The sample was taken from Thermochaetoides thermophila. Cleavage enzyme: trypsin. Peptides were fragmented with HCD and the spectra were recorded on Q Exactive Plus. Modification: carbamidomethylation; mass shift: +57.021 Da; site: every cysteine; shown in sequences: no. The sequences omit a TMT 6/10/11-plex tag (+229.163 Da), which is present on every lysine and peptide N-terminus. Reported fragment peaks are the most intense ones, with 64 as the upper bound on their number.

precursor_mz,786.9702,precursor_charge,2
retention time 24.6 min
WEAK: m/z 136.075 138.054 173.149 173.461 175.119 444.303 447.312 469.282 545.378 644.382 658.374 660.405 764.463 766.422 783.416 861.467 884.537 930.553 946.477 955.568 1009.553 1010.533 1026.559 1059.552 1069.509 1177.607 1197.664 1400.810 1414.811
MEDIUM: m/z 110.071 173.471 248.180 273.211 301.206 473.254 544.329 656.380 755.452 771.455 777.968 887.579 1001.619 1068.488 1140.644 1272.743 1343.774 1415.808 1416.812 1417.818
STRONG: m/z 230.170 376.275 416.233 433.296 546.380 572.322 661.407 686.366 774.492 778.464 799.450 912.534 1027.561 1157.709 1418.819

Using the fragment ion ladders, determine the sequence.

The precursor sits at m/z 786.9702 with charge 2+, so the neutral mass is 1571.926 Da.

From a start of water plus a proton (19.018), the y ions read from the C-terminal end:
y1 376.275: +357.257 = K(+229.16)
y2 433.296: +57.021 = G
y3 546.380: +113.084 = L/I
y4 661.407: +115.027 = tentatively D
y5 774.492: +113.085 = L/I
y6 887.579: +113.087 = L/I
y7 1001.619: +114.040 = N
y? 1157.709: +156.090 = a gap that could be R, or G + V
y? 1272.743: +115.034 = D
MH+ exceeds the last y ion by 300.19, corresponding to A with the terminal +229.16

b series, read from the N-terminus, beginning at a proton (1.007):
b1 301.206: +300.199 = A with the terminal +229.16
b2 416.233: +115.027 = D
b3 473.254: +57.021 = G
b4 572.322: +99.068 = V
b5 686.366: +114.044 = N
b6 799.450: +113.084 = L/I
b7 912.534: +113.084 = L/I
b8 1027.561: +115.027 = tentatively D
b9 1140.644: +113.083 = L/I
b10 1197.664: +57.020 = G
MH+ minus water minus the last b ion: 357.26 = K(+229.16)

From these steps alone: ADGVNLL<115.027>LGK. Leu and Ile weigh the same, so both are written L.

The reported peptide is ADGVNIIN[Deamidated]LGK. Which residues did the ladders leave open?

N[Deamidated] weighs 115.027, for the gap of 115.027.
The peptide's calculated mass is 1571.929 Da.

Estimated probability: 0.99
Peak assignments: 230.17 is intact tag, 273.21 is a1, 301.21 is b1, 376.28 is y1, 416.23 is b2, 433.30 is y2, 473.25 is b3, 544.33 is a4, 546.38 is y3, 572.32 is b4, 644.38 is y4-NH3, 658.37 is a5, 661.41 is y4, 686.37 is b5, 771.46 is a6, 774.49 is y5, 777.97 is prec-H2O++, 778.46 is prec-NH3++, 799.45 is b6, 884.54 is a7, 887.58 is y6, 912.53 is b7, 1001.62 is y7, 1009.55 is b8-H2O, 1010.53 is b8-NH3, 1027.56 is b8, 1140.64 is b9, 1157.71 is y9, 1197.66 is b10, 1272.74 is y10